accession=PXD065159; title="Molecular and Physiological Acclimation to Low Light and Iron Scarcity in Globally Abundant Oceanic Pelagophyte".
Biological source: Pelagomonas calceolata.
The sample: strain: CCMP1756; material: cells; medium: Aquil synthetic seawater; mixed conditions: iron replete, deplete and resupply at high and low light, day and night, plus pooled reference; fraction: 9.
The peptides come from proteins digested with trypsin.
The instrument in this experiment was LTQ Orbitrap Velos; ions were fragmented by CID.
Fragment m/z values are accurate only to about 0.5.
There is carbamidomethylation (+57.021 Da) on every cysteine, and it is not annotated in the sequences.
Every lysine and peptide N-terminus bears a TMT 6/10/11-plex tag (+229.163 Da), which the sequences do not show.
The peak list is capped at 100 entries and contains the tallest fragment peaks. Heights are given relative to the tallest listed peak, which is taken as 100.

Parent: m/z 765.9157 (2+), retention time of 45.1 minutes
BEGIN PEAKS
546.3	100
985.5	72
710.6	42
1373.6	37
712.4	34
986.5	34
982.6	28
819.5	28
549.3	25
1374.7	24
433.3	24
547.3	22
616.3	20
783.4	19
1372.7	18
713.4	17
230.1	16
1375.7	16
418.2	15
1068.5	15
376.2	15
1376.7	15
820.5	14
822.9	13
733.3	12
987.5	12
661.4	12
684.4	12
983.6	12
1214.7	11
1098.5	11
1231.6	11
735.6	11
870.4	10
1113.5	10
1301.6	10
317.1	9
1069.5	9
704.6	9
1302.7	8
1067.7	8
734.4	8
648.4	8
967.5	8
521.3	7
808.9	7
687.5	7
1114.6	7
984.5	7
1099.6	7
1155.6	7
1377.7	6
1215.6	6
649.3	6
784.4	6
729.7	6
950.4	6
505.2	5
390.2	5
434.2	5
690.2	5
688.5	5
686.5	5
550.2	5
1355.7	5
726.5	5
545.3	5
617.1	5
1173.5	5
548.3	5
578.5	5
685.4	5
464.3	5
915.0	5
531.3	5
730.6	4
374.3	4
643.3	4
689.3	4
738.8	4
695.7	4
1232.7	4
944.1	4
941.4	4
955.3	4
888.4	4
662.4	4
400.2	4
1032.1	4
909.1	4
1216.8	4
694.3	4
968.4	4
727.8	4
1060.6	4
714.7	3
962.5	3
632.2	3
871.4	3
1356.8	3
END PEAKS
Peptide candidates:
- STMYASDLGK - near certain
Molecular formula: C61[13C]8H113N13[15N]2O21S | Theoretical neutral mass: 1529.8165 Da | Intensity explained: 55% | Bond coverage: 9 of 9 | Protein's organism: Pelagomonas calceolata | Precursor neutral mass: 1529.817 Da
Peak identities: [(317.1, "b1"), (376.2, "y1"), (390.2, "a2"), (400.2, "b2-H2O"), (418.2, "b2"), (433.3, "y2"), (434.2, "y2 isotope"), (521.3, "a3"), (531.3, "b3-H2O"), (546.3, "y3"), (547.3, "y3 isotope"), (549.3, "b3"), (550.2, "b3 isotope"), (643.3, "y4-H2O"), (661.4, "y4"), (662.4, "y4 isotope"), (684.4, "a4"), (694.3, "b4-H2O"), (712.4, "b4"), (713.4, "b4 isotope"), (783.4, "b5"), (784.4, "b5 isotope"), (819.5, "y6"), (820.5, "y6 isotope"), (870.4, "b6"), (871.4, "b6 isotope"), (967.5, "b7-H2O"), (968.4, "b7-H2O isotope"), (982.6, "y7"), (983.6, "y7 isotope"), (985.5, "b7"), (986.5, "b7 isotope"), (1098.5, "b8"), (1099.6, "b8 isotope"), (1113.5, "y8"), (1114.6, "y8 isotope"), (1155.6, "b9"), (1214.7, "y9"), (1215.6, "y9 isotope")]